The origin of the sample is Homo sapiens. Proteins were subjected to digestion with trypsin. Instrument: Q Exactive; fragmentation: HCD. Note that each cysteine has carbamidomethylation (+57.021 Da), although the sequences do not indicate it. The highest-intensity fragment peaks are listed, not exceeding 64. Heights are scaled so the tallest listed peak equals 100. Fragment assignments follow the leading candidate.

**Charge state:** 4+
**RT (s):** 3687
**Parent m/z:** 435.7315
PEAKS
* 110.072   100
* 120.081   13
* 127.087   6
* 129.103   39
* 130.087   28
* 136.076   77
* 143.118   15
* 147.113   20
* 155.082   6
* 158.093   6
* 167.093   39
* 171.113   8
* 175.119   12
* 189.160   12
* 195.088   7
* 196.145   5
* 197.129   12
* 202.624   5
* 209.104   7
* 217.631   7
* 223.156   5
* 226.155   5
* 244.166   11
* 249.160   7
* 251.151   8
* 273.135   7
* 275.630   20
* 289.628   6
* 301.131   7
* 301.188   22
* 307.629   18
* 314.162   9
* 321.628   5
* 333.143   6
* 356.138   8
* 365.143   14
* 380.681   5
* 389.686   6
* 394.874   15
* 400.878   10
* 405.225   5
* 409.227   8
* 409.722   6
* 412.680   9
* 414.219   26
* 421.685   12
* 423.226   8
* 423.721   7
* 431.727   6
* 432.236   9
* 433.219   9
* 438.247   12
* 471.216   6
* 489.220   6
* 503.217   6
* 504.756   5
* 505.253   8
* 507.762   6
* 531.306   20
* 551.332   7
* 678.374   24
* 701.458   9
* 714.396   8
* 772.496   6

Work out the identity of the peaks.
110.07,imm. H
136.08,imm. Y
129.10,y1-H2O
130.09,y1-NH3
301.19,y3
147.11,y1
438.25,y4
244.17,y2
433.22,b4-NH3
423.23,b7-H2O 2+
505.25,b8-NH3 2+
714.40,y6
551.33,y5
423.72,b7-NH3 2+
507.76,y8 2+
226.16,y2-H2O
504.76,b8-H2O 2+
405.23,IHGP internal

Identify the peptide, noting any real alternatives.
1) QLAHIYHYYIHGPK, firm

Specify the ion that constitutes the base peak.
m/z 110.072: imm. H, the immonium ion of histidine.

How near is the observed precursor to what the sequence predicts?
The m/z calculates to 435.7309, so the error is +1.5 ppm.